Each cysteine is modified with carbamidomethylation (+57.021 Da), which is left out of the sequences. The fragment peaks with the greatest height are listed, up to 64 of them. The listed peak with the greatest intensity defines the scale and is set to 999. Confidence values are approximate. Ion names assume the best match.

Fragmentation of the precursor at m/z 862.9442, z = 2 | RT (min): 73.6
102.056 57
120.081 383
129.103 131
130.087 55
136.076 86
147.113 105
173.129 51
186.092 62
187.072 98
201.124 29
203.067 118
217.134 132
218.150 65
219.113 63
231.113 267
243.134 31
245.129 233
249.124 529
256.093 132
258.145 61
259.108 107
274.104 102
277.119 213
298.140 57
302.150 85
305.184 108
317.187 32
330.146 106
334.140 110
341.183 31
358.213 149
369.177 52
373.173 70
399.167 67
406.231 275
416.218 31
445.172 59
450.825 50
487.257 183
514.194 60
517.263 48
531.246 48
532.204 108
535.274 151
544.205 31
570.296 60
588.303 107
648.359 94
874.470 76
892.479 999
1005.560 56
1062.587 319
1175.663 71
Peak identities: 147.113 (y1+), 218.150 (y2+), 305.184 (y3+), 406.231 (y4+), 535.274 (y5+), 648.359 (y6+), 892.479 (y8+), 1005.560 (y9+), 1062.587 (y10+), 1175.663 (y11+), 277.119 (b2+), 129.103 (y1-H2O+), 130.087 (y1-NH3+), 201.124 (y2-NH3+), 517.263 (y5-H2O+), 874.470 (y8-H2O+), 259.108 (b2-H2O+), 330.146 (b3-H2O+), 445.172 (b4-H2O+), 532.204 (b5-H2O+), 102.056 (a1+), 249.124 (a2+), 187.072 (internal AD), 203.067 (internal DS), 217.134 (internal PF-CO), 219.113 (internal FA), 243.134 (internal LE), 245.129 (internal PF), 256.093 (internal ADS-H2O), 258.145 (internal SLG), 274.104 (internal ADS), 334.140 (internal FAD), 358.213 (internal IPF), 373.173 (internal DSLG), 487.257 (internal PFLE), 588.303 (internal PFLET), 120.081 (immonium F)
Rank 1: EFADSLGIPFLETSAK (0.99)
Modifications: none | Elemental formula: C79H121N17O26 | Theoretical neutral mass: 1723.8669 Da | Backbone bonds with an ion: 11 of 15 | Measured neutral mass: 1723.874 Da | Order not fixed by the main ion series: E1-F2, A3-S5, P9-F10

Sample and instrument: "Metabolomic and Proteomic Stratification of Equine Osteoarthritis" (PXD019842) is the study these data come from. The sample derives from Equus caballus. Recorded for this sample: material: synovial fluid; extract: ProteoMiner depleted. The peptides result from digestion with trypsin. Source instrument: Q Exactive.